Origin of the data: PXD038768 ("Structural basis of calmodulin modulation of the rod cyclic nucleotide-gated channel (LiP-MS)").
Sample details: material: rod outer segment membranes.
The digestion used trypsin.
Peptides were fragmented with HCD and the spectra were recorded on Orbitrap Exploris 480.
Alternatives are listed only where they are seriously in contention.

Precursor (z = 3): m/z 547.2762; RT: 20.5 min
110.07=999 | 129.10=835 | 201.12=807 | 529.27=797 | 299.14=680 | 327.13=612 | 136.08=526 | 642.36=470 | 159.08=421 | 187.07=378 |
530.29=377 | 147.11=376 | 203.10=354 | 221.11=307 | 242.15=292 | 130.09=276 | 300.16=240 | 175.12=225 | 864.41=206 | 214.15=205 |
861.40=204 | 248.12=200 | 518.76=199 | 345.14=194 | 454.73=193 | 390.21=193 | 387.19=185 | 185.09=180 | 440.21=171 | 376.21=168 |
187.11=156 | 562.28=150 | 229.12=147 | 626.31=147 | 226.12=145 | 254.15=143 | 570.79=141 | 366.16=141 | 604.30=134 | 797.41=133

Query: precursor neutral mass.
1638.807 Da, i.e. (m/z − 1.00728) × 3.

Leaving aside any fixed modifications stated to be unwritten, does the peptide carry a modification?
No modifications to list.

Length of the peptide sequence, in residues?
Residues: 14.

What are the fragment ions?
110.07: imm(H)
129.10: y1-H2O
529.27: b5
327.13: internal-EQS-H2O
642.36: b6
147.11: y1
130.09: y1-NH3
861.40: y7
518.76: b9++
345.14: internal-EQS
454.73: b8++
390.21: b7++
562.28: b10++
626.31: b11++
604.30: y5

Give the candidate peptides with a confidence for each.
TRGVDLHEQSQQNK - 99%

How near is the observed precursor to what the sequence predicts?
A theoretical m/z of 547.2764 puts the error at -0.4 ppm.